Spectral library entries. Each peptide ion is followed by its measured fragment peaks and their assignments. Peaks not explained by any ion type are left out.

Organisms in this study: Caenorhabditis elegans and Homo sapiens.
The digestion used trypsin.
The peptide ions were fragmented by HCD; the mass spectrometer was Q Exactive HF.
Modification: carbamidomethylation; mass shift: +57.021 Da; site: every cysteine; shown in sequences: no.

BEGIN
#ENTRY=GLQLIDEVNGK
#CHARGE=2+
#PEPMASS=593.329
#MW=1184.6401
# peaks
84.045: 24 <imm E-H2O>
84.082: 19 <imm K-NH3>
86.097: 77 <imm L/I>
101.072: 100 <imm Q>
129.102: 33 <y1-H2O>
130.087: 17 <y1-NH3>
143.118: 99 <a2>
147.113: 49 <y1>
171.113: 65 <b2>
186.124: 7 <y2-H2O>
204.135: 27 <y2>
271.176: 9 <a3>
299.171: 74 <b3>
301.150: 21 <y3-NH3>
318.180: 43 <y3>
344.146: 13 <DEV internal>
358.161: 9 <IDE internal>
384.262: 7 <a4>
400.221: 9 <y4-NH3>
412.257: 16 <b4>
417.243: 23 <y4>
435.235: 12 <y8-H2O++>
457.232: 7 <IDEV internal>
499.270: 18 <y9-H2O++>
528.281: 5 <y5-H2O>
546.289: 16 <y5>
661.317: 36 <y6>
757.380: 8 <y7-NH3>
774.404: 44 <y7>
870.457: 5 <y8-NH3>
887.483: 27 <y8>
998.517: 10 <y9-NH3>
END
Assignment confidence: 99%

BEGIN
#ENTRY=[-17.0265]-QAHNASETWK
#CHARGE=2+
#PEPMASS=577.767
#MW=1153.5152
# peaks
84.045: 8 <a1>
84.081: 57 <imm K-NH3>
87.056: 6 <imm N>
101.071: 8 <imm Q>
101.108: 5 <imm K>
102.055: 13 <imm E>
110.072: 64 <imm H>
129.103: 70 <y1-H2O>
130.086: 60 <y1-NH3>
147.113: 100 <y1>
159.091: 70 <imm W>
292.140: 26 <a3>
316.163: 8 <y2-NH3>
320.135: 44 <b3>
333.192: 32 <y2>
406.181: 19 <a4>
434.179: 39 <b4>
434.235: 7 <y3>
486.730: 17 <y8++>
505.216: 33 <b5>
569.251: 18 <precursor-NH3++>
574.237: 13 <b6-H2O>
592.247: 8 <b6>
650.316: 12 <y5>
703.281: 10 <b7-H2O>
721.343: 15 <y6>
804.325: 19 <b8-H2O>
822.344: 9 <b8>
835.389: 15 <y7>
END
Assignment confidence: 99%

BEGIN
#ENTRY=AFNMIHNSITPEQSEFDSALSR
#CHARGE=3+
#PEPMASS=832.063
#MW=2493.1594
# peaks
175.119: 51 <y1>
191.118: 23 <a2>
219.113: 17 <b2>
262.151: 22 <y2>
333.156: 23 <b3>
355.162: 52 <PEQ internal>
464.199: 14 <b4>
515.294: 23 <y5-H2O>
533.306: 71 <y5>
648.331: 49 <y6>
674.815: 16 <y12-NH3++>
683.318: 28 <y12++>
714.344: 24 <b6>
795.397: 86 <y7>
828.387: 17 <b7>
897.402: 21 <b8-H2O>
915.411: 34 <b8>
924.445: 52 <y8>
1010.490: 25 <b9-H2O>
1011.474: 100 <y9>
1028.498: 18 <b9>
1111.544: 40 <b10-H2O>
1112.528: 21 <b10-NH3>
1121.524: 17 <y10-H2O>
1122.514: 24 <y10-NH3>
1129.553: 29 <b10>
1139.541: 44 <y10>
1250.553: 15 <y11-H2O>
1268.574: 19 <y11>
1365.630: 51 <y12>
END
Assignment confidence: 99%

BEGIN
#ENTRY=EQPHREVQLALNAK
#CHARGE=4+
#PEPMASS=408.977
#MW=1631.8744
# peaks
129.103: 64 <y1-H2O>
130.087: 51 <y1-NH3>
147.113: 100 <y1>
200.139: 12 <y2-H2O>
201.124: 12 <y2-NH3>
218.150: 51 <y2>
240.098: 32 <b2-H2O>
241.083: 6 <b2-NH3>
258.108: 17 <b2>
299.171: 18 <ALN internal>
315.167: 22 <y3-NH3>
332.193: 44 <y3>
380.180: 42 <b6-H2O++>
389.184: 6 <b6++>
428.250: 5 <y4-NH3>
429.715: 47 <b7-H2O++>
445.277: 62 <y4>
474.209: 5 <b4-H2O>
493.744: 58 <b8-H2O++>
502.748: 33 <b8++>
516.315: 38 <y5>
629.402: 6 <y6>
747.391: 27 <PHREVQ internal>
759.352: 6 <b6-H2O>
858.426: 15 <b7-H2O>
876.431: 6 <b7>
986.470: 5 <b8-H2O>
987.469: 5 <b8-NH3>
END
Assignment confidence: 99%